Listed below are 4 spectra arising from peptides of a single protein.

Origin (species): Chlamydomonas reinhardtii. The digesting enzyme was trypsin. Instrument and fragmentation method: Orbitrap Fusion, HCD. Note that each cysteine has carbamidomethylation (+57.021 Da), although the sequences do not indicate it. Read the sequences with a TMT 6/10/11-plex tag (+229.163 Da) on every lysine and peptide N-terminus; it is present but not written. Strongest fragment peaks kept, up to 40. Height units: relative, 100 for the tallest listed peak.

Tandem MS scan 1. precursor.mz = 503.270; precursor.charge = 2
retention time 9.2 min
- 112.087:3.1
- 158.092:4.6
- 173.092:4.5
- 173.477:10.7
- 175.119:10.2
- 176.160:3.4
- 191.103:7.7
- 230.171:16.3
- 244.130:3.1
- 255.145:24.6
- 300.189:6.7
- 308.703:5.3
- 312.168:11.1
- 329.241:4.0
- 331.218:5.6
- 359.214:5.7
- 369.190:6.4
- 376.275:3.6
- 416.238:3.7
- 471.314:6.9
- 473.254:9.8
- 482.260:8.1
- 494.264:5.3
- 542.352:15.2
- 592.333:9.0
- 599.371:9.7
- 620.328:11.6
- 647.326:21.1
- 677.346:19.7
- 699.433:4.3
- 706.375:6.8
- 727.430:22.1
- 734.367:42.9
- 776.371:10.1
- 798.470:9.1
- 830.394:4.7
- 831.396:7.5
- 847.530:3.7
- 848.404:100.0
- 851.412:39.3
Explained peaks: imm R-NH3 112.09, y1-NH3 158.09, y1 175.12, tag ion 230.17, y2-NH3 255.15, y3-NH3 312.17, a1 331.22, b1 359.21, y4-NH3 369.19, b2 416.24, b3 473.25, precursor-H2O++ 494.26, a4 592.33, b4 620.33, y7 647.33, b5 677.35, a6 706.38, b6 734.37
Putative peptide: EGGFGGPR, 99%

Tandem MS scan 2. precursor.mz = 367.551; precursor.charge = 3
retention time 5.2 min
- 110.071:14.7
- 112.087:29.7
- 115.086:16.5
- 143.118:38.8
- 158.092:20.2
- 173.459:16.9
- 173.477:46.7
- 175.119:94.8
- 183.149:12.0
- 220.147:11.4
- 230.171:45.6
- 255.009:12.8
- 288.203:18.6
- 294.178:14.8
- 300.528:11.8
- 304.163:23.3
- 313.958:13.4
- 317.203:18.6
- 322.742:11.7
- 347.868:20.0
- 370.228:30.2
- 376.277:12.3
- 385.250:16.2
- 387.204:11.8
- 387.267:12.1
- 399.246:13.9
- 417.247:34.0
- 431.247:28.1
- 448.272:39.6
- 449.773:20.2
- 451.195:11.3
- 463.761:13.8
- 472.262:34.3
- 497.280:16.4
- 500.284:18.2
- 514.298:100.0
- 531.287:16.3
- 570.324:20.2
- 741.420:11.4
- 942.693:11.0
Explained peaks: imm R-NH3 112.09, y1-NH3 158.09, y1 175.12, tag ion 230.17, b3++ 294.18, y2 304.16, b1 317.20, b5++ 399.25, y3 417.25, b2 431.25, y4 514.30, b3-NH3 570.32
Putative peptide: SNRPLER, 99%

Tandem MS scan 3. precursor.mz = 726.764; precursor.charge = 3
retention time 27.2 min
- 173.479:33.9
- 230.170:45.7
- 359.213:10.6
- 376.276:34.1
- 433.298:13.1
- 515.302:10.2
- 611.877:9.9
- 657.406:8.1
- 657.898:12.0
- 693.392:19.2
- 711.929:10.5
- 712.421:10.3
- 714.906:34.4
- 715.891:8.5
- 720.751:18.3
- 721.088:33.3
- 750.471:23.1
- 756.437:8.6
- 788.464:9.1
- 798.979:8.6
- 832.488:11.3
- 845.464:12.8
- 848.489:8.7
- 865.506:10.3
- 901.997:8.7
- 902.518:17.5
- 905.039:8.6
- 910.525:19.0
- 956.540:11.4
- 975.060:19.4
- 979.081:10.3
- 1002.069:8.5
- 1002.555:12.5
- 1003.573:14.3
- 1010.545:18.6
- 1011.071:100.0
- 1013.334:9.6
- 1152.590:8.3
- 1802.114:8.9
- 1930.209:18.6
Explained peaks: tag ion 230.17, b1 359.21, y1 376.28, b3 515.30, y6++ 611.88, b8++ 657.41, y8++ 711.93, b9++ 714.91, precursor-H2O+++ 720.75, precursor-NH3+++ 721.09, y4 750.47, b5 756.44, y10++ 832.49, b11++ 845.46, y5 865.51, b12++ 902.00, y12++ 910.53, b7 956.54
Putative peptide: EGVLQAEKDFNLK, 99%

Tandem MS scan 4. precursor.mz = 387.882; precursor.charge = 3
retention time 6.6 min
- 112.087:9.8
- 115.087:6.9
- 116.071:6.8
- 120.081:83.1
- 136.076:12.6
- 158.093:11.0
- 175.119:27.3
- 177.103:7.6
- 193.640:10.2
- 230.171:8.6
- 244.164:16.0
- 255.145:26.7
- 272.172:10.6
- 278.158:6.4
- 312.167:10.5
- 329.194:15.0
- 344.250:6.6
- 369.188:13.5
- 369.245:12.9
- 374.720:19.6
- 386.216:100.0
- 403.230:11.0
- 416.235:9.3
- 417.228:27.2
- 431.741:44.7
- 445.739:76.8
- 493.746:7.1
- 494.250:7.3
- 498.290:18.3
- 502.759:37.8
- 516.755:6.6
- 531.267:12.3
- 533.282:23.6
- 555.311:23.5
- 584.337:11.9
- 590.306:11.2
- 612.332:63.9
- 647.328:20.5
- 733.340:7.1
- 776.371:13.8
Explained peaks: imm R-NH3 112.09, imm F 120.08, y1-NH3 158.09, y1 175.12, b1++ 193.64, tag ion 230.17, y2-NH3 255.15, y2 272.17, b3-NH3++ 278.16, y3-NH3 312.17, y3 329.19, y4-NH3 369.19, y4 386.22, b6++ 417.23, b7++ 445.74, b2-NH3 498.29, y5 533.28, b3-NH3 555.31, y6 590.31, b4-NH3 612.33, y7 647.33, y8 776.37
Putative peptide: REGGFGGPR, 99%

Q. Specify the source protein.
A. Plectin/eS10 N-terminal domain-containing protein (CHLRE_09g411100v5, A8J4Q3).

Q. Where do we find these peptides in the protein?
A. EGVLQAEKDFNLK (18-30), SNRPLER (95-101), REGGFGGPR (117-125), EGGFGGPR (118-125).

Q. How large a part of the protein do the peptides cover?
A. The peptides cover 29 of the 173 residues, i.e. 17%.